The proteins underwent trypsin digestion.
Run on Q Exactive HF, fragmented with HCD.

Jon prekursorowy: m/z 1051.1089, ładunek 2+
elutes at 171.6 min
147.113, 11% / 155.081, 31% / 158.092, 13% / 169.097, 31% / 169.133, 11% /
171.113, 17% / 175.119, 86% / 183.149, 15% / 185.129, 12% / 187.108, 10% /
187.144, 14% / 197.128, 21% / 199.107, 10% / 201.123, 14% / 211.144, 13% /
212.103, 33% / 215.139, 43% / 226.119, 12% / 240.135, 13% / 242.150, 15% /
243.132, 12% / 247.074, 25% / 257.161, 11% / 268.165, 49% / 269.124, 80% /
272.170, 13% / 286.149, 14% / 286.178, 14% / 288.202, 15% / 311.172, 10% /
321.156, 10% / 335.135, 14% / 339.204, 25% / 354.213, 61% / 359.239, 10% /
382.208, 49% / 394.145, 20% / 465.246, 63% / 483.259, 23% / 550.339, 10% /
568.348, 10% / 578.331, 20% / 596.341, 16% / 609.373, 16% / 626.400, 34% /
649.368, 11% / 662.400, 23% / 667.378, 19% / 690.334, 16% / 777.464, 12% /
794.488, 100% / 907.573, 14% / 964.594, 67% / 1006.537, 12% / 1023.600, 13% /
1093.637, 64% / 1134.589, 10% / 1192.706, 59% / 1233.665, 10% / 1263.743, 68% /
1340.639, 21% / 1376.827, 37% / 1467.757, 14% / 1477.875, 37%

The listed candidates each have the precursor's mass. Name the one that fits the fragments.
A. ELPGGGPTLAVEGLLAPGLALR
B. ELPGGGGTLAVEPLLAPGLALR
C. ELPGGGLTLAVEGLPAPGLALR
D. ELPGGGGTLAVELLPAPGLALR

C: ELPGGGLTLAVEGLPAPGLALR. Per candidate, the matched b and y ions number 5 for A, 5 for B, 13 for C and 7 for D.

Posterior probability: 99%
Fragment matches: 155.081 int PG; 158.092 y1-NH3; 169.097 int PA; 171.113 int GL; 175.119 y1; 183.149 int LP-CO; 185.129 int LA; 211.144 int LP; 212.103 int PGG; 215.139 a2; 226.119 int APG; 242.150 int GLA; 243.132 b2; 268.165 int LPG; 269.124 int PGGG; 286.178 int TLA; 288.202 y2; 339.204 int GLPA; 359.239 y3; 382.208 int PGGGL; 483.259 int PGGGLT; 609.373 y6-NH3; 626.400 y6; 777.464 y8-NH3; 794.488 y8; 907.573 y9; 964.594 y10; 1093.637 y11; 1192.706 y12; 1263.743 y13; 1376.827 y14; 1477.875 y15